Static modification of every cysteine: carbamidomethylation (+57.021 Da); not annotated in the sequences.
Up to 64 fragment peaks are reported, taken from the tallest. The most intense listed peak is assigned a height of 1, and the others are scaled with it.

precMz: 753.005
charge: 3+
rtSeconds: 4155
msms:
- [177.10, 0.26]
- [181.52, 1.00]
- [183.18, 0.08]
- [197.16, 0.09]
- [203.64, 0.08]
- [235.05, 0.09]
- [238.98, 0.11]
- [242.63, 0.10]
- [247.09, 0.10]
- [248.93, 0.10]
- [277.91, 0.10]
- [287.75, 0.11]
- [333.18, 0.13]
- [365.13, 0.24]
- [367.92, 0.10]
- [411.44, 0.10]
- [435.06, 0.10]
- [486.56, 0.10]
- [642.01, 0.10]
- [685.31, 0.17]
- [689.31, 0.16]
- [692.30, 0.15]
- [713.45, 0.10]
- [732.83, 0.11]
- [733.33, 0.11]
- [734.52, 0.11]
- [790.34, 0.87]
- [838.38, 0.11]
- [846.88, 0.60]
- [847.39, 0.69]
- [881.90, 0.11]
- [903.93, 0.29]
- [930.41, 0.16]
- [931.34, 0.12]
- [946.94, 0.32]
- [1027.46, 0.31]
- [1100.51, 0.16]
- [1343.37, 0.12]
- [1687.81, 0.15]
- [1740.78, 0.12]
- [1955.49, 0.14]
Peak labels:
692.30 y6
930.41 y8 +TH
1100.51 y10 +GL
689.31 y12^2+ +YN
732.83 y13^2+ +S
790.34 y14^2+ +D
846.88 y15^2+ +L
946.94 y17^2+ +SL
365.13 b3 +GFC
838.38 y15-NH3^2+
177.10 a2
733.33 y13^2+ iso1
847.39 y15^2+ iso1
Proposed sequence: GFCSLLDSYNGLTHAMEEGR [highly likely]
Chemical formula: C95H145N27O33S2
Calculated mass: 2255.9940 Da
Source protein: FAD-binding FR-type domain-containing protein (CHLRE_09g401515v5, A0A2K3DF08)
Residues: 213-232
Precursor neutral mass: 2255.993 Da
Order taken from the database: G1-C3, S4-L5, Y9-N10, G11-L12, T13-H14, A15-R20

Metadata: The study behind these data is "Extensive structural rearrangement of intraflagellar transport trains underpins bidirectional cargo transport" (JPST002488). Material from Chlamydomonas reinhardtii was analysed. Peptides were produced with trypsin as the protease. Recorded on Orbitrap Eclipse.